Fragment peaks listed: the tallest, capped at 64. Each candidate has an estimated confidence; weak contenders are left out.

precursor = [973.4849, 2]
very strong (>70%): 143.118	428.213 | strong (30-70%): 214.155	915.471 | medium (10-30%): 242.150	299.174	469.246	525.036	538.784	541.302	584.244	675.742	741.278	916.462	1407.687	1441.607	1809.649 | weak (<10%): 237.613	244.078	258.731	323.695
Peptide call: (cam)-IAGEITDFDPIEVMNPK (40%); or anything else (60%)
Neutral mass: 1944.955 Da
Marked peaks: b4 at 428.21, a1 at 143.12, a2 at 214.16, b2 at 242.15, b5 at 541.30, b3 at 299.17

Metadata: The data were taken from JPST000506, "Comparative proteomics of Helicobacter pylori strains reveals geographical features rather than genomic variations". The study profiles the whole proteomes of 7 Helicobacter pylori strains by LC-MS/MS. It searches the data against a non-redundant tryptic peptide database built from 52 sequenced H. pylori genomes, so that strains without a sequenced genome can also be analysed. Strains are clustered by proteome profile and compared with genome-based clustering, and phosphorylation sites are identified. Recorded for this sample: organism: Helicobacter pylori. Protease for the digest: trypsin.